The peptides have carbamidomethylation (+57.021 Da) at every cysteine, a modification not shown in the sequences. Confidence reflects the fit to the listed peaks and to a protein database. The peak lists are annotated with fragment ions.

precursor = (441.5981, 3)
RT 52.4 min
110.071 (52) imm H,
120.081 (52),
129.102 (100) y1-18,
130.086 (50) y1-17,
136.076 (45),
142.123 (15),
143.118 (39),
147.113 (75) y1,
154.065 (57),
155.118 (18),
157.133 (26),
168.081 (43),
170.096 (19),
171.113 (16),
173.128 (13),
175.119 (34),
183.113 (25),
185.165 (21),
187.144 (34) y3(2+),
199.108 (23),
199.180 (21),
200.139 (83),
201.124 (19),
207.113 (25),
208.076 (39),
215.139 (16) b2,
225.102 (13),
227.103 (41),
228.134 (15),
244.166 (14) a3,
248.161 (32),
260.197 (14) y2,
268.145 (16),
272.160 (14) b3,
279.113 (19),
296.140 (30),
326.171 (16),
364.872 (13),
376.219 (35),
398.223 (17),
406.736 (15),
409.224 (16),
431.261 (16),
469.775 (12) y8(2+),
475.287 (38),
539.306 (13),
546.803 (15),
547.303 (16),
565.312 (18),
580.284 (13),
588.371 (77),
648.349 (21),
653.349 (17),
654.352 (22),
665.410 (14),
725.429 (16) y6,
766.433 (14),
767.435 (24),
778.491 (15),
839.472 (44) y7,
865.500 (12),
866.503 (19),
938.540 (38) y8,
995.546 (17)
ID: ITGIVNNTHLLK, 0.99
Mods: none
Calculated monoisotopic mass: 1321.7718 Da
Mass error: +0.5 ppm
Share of listed intensity explained: 27%
Bond coverage: 8 of 11
Precursor neutral mass: 1321.772 Da
Order taken from the database: I1-T2, N7-H9
Likely interfering peptide: NLPEVLNHVQR, 3+, precursor 440.25. Ions: y1 175.119, b2 228.134, y4 539.306, y5 653.349, y6 766.433, y7 865.500

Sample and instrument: The digest was prepared with trypsin. Instrument used: Orbitrap Exploris 480. Fragmentation used: HCD.